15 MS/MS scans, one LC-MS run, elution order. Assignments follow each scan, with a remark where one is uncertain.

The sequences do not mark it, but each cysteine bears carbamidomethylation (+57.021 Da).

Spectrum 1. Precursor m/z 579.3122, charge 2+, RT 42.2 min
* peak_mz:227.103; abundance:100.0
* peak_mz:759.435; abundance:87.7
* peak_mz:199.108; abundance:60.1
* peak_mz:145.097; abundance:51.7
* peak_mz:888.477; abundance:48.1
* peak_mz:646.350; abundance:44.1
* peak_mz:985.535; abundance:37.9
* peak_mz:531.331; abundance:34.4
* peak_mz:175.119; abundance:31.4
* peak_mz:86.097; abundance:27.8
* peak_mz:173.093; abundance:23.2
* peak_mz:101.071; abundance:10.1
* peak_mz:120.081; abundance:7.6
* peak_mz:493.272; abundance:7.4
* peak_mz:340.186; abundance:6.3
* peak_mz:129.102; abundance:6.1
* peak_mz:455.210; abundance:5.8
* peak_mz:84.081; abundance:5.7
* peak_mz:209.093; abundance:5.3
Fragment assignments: y1 +R at 175.119 | y5 at 531.331 | y6 +D at 646.350 | y7 +L at 759.435 | y8 +E at 888.477 | y9 +P at 985.535 | y9(2+) at 493.272 | b2 +TA at 173.093 | a2 at 145.097 | int PE-28 at 199.108 | int PE-18 at 209.093 | int PE at 227.103 | int PEL at 340.186 | immonium L/I at 86.097
Suggested sequence: TAPELDAATLR 99%
PTMs: none
Precursor neutral mass: 1156.610 Da

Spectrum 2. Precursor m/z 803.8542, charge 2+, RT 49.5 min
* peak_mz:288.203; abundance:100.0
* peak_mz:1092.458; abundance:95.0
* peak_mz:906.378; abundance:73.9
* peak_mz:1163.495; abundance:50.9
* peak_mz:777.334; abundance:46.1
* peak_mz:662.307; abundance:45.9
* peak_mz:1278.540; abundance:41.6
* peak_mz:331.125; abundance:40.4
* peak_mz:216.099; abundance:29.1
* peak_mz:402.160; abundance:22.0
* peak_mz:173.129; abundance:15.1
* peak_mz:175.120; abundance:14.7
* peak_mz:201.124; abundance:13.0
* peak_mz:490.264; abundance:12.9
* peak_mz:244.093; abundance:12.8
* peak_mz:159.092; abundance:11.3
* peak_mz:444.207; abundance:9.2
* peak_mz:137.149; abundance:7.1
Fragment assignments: y1 +R at 175.120 | y2 +L at 288.203 | y4 +SD at 490.264 | y6 +GD at 662.307 | y7 +D at 777.334 | y8 +E at 906.378 | y9 +W at 1092.458 | y10 +A at 1163.495 | y11 +D at 1278.540 | b2 +IS at 201.124 | b4 +QD at 444.207 | a2 at 173.129 | int SQ at 216.099 | int QD at 244.093 | int SQD at 331.125 | int SQDA at 402.160 | immonium W at 159.092
Suggested sequence: ISQDAWEDGDSDLR 99%
PTMs: none
Precursor neutral mass: 1605.694 Da

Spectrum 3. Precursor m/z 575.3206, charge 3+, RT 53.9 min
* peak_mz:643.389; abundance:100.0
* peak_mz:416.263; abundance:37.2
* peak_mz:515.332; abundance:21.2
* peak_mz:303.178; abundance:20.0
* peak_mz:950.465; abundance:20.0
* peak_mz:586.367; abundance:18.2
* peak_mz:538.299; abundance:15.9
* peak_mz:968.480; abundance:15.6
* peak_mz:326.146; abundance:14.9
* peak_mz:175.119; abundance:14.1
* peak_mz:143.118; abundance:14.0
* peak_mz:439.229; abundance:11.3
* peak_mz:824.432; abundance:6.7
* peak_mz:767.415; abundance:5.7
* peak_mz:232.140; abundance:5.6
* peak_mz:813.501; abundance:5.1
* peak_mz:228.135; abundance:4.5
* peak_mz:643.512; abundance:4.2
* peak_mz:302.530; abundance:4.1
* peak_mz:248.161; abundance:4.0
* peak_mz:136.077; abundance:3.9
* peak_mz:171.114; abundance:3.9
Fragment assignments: y1 +R at 175.119 | y2 +G at 232.140 | y3 +A at 303.178 | y4 +L at 416.263 | y5 +V at 515.332 | y6 +A at 586.367 | y7 +G at 643.389 | y9 +GI at 813.501 | b3 +STH at 326.146 | b4 +L at 439.229 | b5 +V at 538.299 | b8 +TGA at 767.415 | b9 +G at 824.432 | b11 +SG at 968.480 | b11-18 at 950.465 | int GI-28 at 143.118 | int GI at 171.114 | int GIG at 228.135
Suggested sequence: STHLVTGAGSGIGAVLAGR 99%
PTMs: none
Precursor neutral mass: 1722.940 Da

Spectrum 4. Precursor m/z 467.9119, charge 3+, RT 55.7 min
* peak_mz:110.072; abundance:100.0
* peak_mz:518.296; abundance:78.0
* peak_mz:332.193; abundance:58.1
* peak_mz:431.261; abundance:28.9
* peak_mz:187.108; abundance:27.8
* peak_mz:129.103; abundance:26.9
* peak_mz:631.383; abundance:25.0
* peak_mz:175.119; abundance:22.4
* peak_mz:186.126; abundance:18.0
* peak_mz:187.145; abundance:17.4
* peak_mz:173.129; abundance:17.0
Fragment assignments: y3 +GQK at 332.193 | y4 +V at 431.261 | y5 +S at 518.296 | y6 +L at 631.383 | y1-18 at 129.103 | int SV at 187.108
Suggested sequence: VENVDDVLSVGQK 90%
PTMs: none
From protein: Polyribonucleotide nucleotidyltransferase (pnp, A0AAJ5SH08)
Position in protein: 709-721
Precursor neutral mass: 1400.714 Da

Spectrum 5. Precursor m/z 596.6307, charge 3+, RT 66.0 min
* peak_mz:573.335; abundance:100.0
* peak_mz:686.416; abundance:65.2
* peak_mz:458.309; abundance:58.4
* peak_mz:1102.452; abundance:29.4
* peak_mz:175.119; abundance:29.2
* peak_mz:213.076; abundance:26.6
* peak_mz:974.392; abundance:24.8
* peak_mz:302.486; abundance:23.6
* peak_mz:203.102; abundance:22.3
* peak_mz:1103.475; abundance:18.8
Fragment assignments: y1 +R at 175.119 | y4 +LLG at 458.309 | y5 +D at 573.335 | y6 +L at 686.416 | b8 at 974.392 | b9 +Q at 1102.452 | a2 at 203.102
Suggested sequence: TEDRELDDQLDLLGR 90%
PTMs: none
Precursor neutral mass: 1786.870 Da

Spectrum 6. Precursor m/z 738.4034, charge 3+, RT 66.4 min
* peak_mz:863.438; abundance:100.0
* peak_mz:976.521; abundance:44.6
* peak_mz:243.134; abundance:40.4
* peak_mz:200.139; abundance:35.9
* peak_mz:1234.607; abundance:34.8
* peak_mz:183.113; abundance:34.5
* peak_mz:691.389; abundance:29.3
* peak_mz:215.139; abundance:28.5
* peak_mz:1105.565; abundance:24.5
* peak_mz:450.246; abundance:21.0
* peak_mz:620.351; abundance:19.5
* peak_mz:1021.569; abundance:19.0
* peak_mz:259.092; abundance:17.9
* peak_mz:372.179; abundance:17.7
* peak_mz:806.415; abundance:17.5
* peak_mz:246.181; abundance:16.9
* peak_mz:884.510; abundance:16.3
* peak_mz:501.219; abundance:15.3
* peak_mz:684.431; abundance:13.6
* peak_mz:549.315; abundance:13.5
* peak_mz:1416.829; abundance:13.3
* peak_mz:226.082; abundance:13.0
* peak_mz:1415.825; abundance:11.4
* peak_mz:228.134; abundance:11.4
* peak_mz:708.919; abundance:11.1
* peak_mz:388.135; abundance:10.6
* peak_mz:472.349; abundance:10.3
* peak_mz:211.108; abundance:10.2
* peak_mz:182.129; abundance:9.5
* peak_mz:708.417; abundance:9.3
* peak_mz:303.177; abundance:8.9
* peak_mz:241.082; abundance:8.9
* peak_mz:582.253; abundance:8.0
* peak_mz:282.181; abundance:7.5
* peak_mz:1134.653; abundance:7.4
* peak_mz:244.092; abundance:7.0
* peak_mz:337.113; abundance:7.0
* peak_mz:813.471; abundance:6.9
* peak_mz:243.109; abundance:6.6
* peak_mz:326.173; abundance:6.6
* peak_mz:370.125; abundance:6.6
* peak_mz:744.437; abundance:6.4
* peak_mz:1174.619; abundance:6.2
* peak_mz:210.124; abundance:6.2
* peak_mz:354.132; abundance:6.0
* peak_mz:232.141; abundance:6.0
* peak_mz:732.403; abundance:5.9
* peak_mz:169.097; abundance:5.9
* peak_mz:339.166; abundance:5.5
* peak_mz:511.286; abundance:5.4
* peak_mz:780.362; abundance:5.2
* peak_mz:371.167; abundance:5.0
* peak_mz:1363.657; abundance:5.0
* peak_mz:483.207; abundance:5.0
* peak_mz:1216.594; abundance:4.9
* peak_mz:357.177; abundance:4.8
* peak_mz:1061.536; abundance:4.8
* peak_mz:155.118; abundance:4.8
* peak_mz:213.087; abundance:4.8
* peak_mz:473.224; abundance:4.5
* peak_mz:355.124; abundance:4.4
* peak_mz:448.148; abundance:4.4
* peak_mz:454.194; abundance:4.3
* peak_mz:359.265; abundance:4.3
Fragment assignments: y2 +VK at 246.181 | y3 +L at 359.265 | y4 +L at 472.349 | y6 +PD at 684.431 | y7 +E at 813.471 | y8 +A at 884.510 | y9 +H at 1021.569 | y9(2+) at 511.286 | y10 +L at 1134.653 | y13 +PAL at 1415.825 | y13(2+) at 708.417 | b2 +QV at 228.134 | b3 +E at 357.177 | b2-18 at 210.124 | b2-17 at 211.108 | b3-18 at 339.166 | b4-17 at 454.194 | b5-17 at 582.253 | b7-18 at 780.362 | b10-18 at 1061.536 | b11-18 at 1174.619 | a2 at 200.139 | prec-18(3+) at 732.403 | int PAL at 282.181 | int PDL at 326.173 | int NQQ at 371.167 | y13(2+) iso1 at 708.919 | y13 iso1 at 1416.829
Suggested sequence: QVENQQAPALLHAEPDLLVK 99%
PTMs: none
Precursor neutral mass: 2212.188 Da
Another precursor seems to contribute: IEEELGDAAVFAGR [z=2] - y2 at 232.141 | b2 at 243.134 | y3 at 303.177 | b3 at 372.179 | y4 at 450.246 | b4 at 501.219 | y5 at 549.315 | y6 at 620.351 | y7 at 691.389 | y8 at 806.415 | y9 at 863.438 | y10 at 976.521 | y11 at 1105.565 | y12 at 1234.607 | y13 at 1363.657

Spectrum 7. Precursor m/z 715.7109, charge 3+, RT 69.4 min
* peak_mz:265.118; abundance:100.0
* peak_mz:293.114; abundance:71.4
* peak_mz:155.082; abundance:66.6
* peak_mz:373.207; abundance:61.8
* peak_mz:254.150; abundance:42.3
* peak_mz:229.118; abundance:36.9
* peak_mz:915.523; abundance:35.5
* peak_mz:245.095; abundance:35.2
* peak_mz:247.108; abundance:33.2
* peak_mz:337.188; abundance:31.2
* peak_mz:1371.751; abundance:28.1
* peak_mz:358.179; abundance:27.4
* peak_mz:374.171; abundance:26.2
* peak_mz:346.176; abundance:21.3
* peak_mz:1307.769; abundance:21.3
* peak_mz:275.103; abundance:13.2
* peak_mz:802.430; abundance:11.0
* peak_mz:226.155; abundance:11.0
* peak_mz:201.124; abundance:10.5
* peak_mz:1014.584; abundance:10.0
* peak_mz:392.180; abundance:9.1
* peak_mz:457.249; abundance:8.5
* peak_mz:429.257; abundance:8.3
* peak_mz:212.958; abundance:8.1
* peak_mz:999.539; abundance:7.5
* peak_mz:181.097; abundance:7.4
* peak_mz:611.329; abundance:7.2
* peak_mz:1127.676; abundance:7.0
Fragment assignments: y3 +PEK at 373.207 | y7 at 802.430 | y8 +L at 915.523 | y9 +V at 1014.584 | y10 +L at 1127.676 | y12 +PM[Oxidation] at 1371.751 | b2 +EY at 293.114 | b3 +V at 392.180 | y18-18(2+) at 999.539 | b2-18 at 275.103 | b3-18 at 374.171 | a2 at 265.118 | int PG at 155.082 | int VE-28 at 201.124 | int KP at 226.155 | int VE at 229.118 | int PM[Oxidation] at 245.095 | int PGV at 254.150 | int PM[Oxidation]L at 358.179 | int VPM[Oxidation]L at 457.249
Suggested sequence: EYVEPGVPM[Oxidation]LVLETAKPEK 90%
PTMs: oxidation on M9
Precursor neutral mass: 2144.111 Da

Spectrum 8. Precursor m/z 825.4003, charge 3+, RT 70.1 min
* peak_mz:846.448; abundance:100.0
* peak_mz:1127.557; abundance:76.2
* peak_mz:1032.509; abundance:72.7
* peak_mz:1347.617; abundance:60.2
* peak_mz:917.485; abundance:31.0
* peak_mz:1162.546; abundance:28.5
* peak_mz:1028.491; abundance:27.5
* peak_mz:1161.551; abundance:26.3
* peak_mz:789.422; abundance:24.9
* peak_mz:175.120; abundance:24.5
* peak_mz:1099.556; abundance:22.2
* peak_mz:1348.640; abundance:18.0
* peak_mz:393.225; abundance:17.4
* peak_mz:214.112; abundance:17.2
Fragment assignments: y1 +R at 175.120 | y3 +AF at 393.225 | y7 at 789.422 | y8 +G at 846.448 | y9 +A at 917.485 | y10 +D at 1032.509 | y11 +E at 1161.551 | y12 +W at 1347.617 | b10 at 1028.491 | b11 +V at 1127.557 | y11 iso1 at 1162.546
Suggested sequence: REHGFGSGSLVWEDAGPEAVAFR 90%
PTMs: none
Precursor neutral mass: 2473.179 Da

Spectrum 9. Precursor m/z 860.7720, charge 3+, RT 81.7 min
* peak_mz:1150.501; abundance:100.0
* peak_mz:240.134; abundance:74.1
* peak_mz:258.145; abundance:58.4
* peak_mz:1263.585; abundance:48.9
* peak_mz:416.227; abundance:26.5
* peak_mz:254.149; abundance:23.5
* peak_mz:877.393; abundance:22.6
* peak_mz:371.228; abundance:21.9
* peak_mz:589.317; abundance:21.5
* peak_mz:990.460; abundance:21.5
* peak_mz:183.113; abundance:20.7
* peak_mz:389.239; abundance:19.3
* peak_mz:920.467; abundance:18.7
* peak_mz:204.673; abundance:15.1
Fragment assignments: b3 +GSI at 258.145 | b4 +I at 371.228 | b19(2+) at 920.467 | b3-18 at 240.134
Suggested sequence: GSIIVDGVAIASSVPSDDRYQFQR 60%
Precursor neutral mass: 2579.294 Da

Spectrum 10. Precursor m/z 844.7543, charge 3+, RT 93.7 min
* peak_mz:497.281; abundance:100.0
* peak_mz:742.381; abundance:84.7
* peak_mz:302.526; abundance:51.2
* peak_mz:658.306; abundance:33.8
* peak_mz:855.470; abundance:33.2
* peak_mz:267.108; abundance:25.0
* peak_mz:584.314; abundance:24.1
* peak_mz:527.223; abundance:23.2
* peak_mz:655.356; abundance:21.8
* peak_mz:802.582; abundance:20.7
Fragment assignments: y5 at 497.281 | y6 +S at 584.314 | y7 +A at 655.356 | y8 +S at 742.381 | y9 +L at 855.470 | b7 at 658.306
Suggested sequence: ADDLSGVPSSAAAYSATLLSASPPGAR 60%
Precursor neutral mass: 2531.241 Da

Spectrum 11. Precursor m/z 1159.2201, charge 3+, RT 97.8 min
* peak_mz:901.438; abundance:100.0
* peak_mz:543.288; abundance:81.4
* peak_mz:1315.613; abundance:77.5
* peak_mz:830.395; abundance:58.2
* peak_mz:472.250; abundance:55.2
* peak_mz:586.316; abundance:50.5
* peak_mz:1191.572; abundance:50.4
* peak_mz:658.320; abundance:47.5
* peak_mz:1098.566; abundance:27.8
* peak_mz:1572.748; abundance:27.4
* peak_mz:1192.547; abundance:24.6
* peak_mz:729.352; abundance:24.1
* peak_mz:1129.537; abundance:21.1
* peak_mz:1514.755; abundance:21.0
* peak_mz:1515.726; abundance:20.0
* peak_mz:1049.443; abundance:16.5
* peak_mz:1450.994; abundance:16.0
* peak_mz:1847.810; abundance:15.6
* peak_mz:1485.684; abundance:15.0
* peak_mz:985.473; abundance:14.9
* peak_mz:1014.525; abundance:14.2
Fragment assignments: y4 at 472.250 | y5 +A at 543.288 | y6 +D at 658.320 | y7 +A at 729.352 | y8 +T at 830.395 | y9 +A at 901.438 | y10 +I at 1014.525 | y11 +D at 1129.537 | y13 +GE at 1315.613 | y16 +SGL at 1572.748 | b9 at 985.473 | b10 +L at 1098.566 | y18-17 at 1847.810
Suggested sequence: VKDIDGEDLLWETPEYSGLGEDIATADAPAER 90%
PTMs: none
Precursor neutral mass: 3474.638 Da

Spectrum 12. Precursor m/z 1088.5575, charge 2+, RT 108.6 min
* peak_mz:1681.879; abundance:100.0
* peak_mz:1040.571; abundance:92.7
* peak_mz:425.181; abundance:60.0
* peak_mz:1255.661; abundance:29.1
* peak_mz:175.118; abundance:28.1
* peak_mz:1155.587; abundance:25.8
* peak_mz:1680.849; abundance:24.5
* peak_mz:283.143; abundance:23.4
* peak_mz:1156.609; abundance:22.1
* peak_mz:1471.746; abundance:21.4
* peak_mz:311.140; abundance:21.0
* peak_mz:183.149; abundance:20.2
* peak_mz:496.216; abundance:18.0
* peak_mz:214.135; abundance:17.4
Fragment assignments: y1 +R at 175.118 | y9 at 1040.571 | y10 +D at 1155.587 | y15 at 1680.849 | b2 +YF at 311.140 | b3 +N at 425.181 | b4 +A at 496.216 | a2 at 283.143
Suggested sequence: YFNAPLSEVDPEIAQVLDR 90%
PTMs: none
Precursor neutral mass: 2175.100 Da

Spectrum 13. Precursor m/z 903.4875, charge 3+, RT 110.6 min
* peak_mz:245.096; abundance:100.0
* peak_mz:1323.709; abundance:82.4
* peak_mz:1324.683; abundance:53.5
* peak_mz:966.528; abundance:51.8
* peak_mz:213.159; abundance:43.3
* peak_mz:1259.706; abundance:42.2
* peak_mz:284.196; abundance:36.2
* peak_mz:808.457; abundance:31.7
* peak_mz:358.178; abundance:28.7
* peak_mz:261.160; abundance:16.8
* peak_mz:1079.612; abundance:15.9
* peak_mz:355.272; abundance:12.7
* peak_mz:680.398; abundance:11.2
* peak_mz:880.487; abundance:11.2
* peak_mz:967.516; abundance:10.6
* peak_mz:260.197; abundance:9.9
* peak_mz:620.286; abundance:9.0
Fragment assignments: y2 +LK at 260.197 | y6 at 680.398 | y8 +GA at 808.457 | y10 +SA at 966.528 | y11 +L at 1079.612 | y13 +PM[Oxidation] at 1323.709 | b2 +VL at 213.159 | b3 +A at 284.196 | y3-18 at 355.272 | y13-64 at 1259.706 | int PM[Oxidation] at 245.096 | int LPM[Oxidation] at 358.178
Suggested sequence: VLAVTTLDGSDTVLPM[Oxidation]LSAGASGYLLK 90%
PTMs: oxidation on M16
Precursor neutral mass: 2707.441 Da

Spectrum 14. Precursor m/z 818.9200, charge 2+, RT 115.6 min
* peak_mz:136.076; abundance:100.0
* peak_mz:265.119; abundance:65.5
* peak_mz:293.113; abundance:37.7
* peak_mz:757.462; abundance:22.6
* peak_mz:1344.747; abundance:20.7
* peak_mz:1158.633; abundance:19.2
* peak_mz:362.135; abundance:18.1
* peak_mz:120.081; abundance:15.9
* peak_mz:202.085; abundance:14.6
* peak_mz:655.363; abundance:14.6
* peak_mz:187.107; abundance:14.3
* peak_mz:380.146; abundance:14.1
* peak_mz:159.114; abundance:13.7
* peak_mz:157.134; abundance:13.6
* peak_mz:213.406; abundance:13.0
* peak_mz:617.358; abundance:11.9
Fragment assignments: y5 at 617.358 | y10 at 1158.633 | y12 +SV at 1344.747 | b2 +YE at 293.113 | b3 +S at 380.146 | b3-18 at 362.135 | a2 at 265.119 | int SV-28 at 159.114 | int SV at 187.107 | immonium Y at 136.076
Suggested sequence: YESVEELVALIEDK 90%
PTMs: none
Precursor neutral mass: 1635.825 Da

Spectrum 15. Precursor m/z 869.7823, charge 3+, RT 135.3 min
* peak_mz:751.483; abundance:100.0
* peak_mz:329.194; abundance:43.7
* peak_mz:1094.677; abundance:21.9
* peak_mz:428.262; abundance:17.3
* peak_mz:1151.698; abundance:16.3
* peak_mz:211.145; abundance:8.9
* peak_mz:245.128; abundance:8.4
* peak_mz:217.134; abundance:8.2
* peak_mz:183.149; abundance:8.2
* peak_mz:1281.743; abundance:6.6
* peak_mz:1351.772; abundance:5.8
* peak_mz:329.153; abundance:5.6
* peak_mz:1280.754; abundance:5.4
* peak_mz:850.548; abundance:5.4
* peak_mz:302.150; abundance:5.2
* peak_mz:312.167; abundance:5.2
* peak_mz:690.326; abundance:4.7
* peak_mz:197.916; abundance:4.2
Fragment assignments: y3 +PGR at 329.194 | y4 +V at 428.262 | y7 +PLI at 751.483 | y8 +V at 850.548 | y10 +PF at 1094.677 | y11 +G at 1151.698 | y12 +E at 1280.754 | y13 +A at 1351.772 | y3-17 at 312.167 | int PL-28 at 183.149 | int PL at 211.145 | int PF-28 at 217.134 | int PF at 245.128 | int GPF at 302.150
Suggested sequence: TSAFTAFAEAMQAEGPFVPLIVPGR 90%
PTMs: none
Precursor neutral mass: 2606.325 Da

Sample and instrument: The sample material stems from Microbacterium sp. The sample: strain: HG3. Peptides were produced with trypsin as the protease. Which instrument? Q Exactive HF.